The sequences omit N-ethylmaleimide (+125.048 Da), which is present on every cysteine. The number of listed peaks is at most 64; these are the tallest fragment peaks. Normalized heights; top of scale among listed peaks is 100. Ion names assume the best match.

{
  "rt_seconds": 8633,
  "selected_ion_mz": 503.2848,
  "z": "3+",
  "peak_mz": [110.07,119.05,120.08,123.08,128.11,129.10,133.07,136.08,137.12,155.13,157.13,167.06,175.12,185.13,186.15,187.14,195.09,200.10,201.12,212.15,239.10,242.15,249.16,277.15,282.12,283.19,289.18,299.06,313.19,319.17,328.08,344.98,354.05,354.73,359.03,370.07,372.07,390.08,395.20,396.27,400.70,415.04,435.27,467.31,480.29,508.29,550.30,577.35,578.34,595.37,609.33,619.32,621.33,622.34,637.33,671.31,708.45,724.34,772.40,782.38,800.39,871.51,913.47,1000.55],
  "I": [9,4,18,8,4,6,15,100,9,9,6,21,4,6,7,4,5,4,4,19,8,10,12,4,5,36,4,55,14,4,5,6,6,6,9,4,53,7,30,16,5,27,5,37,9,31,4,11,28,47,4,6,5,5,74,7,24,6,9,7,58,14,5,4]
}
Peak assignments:
y1: 155.13
y2: 212.15
y3: 283.19
y4: 396.27
y5: 467.31
y6: 595.37
y7: 708.45
y7(2+): 354.73
y8: 871.51
y9: 1000.55
b2: 195.09
b3: 282.12
b4: 395.20
b5: 508.29
b6: 637.33
b6(2+): 319.17
b7: 800.39
b7(2+): 400.70
b8: 913.47
y1-H2O: 137.12
y6-NH3: 578.34
b6-H2O: 619.32
b7-H2O: 782.38
a5: 480.29
a6: 609.33
a7: 772.40
internal-AI-CO: 157.13
internal-AI: 185.13
internal-QA: 200.10
internal-SL: 201.12
internal-LQ: 242.15
internal-YL-CO: 249.16
internal-YL: 277.15
internal-LQA: 313.19
H immonium: 110.07
Y immonium: 136.08
Proposed peptide: HGSLLEYLQAIAGK[+8.0142] (0.99)
Modified residues: a heavy SILAC label on K14
Error: +2.6 ppm
Backbone bonds with an ion: 12 of 13
From protein: Tyrosine-protein kinase Src42A (Src42A, Q9V9J3)
Location: 325-338

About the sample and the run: Source species: Drosophila melanogaster. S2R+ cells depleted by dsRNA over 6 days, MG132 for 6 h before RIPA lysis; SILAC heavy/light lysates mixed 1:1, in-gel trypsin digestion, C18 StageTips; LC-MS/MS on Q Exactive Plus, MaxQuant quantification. Peptides were generated by digestion with trypsin. Which instrument and fragmentation? Q Exactive Plus and HCD.